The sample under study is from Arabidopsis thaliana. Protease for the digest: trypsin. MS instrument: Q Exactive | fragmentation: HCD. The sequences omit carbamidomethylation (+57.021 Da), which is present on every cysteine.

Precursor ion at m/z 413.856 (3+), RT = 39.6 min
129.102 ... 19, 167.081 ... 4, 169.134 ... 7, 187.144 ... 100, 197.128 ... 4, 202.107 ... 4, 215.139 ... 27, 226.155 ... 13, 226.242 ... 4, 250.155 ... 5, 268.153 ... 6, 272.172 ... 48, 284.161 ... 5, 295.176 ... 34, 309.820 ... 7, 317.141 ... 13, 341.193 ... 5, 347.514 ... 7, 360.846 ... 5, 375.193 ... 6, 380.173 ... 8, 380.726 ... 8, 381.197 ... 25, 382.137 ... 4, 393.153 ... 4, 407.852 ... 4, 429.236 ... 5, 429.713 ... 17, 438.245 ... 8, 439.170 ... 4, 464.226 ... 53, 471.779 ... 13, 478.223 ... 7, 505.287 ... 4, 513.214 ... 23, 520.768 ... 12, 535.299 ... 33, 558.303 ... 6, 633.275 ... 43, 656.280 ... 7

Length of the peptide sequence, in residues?
It has 10 residues.

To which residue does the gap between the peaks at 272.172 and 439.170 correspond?
The difference is 166.998, which corresponds to serine (S) with phosphorylation, residue mass 166.998.

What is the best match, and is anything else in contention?
TLS[+79.9663]PKPPS[+79.9663]PR (0.99)

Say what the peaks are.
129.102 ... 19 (?), 167.081 ... 4 (?), 169.134 ... 7 (?), 187.144 ... 100 (a(2)+), 197.128 ... 4 (b(2)-H2O+), 202.107 ... 4 (?), 215.139 ... 27 (b(2)+), 226.155 ... 13 (internal PK), 226.242 ... 4 (?), 250.155 ... 5 (?), 268.153 ... 6 (y(5)-H3PO4++), 272.172 ... 48 (y(2)+), 284.161 ... 5 (b(3)-H3PO4+), 295.176 ... 34 (?), 309.820 ... 7 (?), 317.141 ... 13 (y(5)++), 341.193 ... 5 (y(3)-H3PO4+), 347.514 ... 7 (?), 360.846 ... 5 (?), 375.193 ... 6 (?), 380.173 ... 8 (y(9)+++), 380.726 ... 8 (y(7)-H3PO4++), 381.197 ... 25 (precursor-H3PO4+++), 382.137 ... 4 (b(3)+), 393.153 ... 4 (internal S[+79.9663]PK), 407.852 ... 4 (precursor-H2O+++), 429.236 ... 5 (?), 429.713 ... 17 (y(7)++), 438.245 ... 8 (y(4)-H3PO4+), 439.170 ... 4 (y(3)+), 464.226 ... 53 (y(8)-H3PO4++), 471.779 ... 13 (?), 478.223 ... 7 (?), 505.287 ... 4 (?), 513.214 ... 23 (y(8)++), 520.768 ... 12 (y(9)-H3PO4++), 535.299 ... 33 (y(5)-H3PO4+), 558.303 ... 6 (?), 633.275 ... 43 (y(5)+), 656.280 ... 7 (?)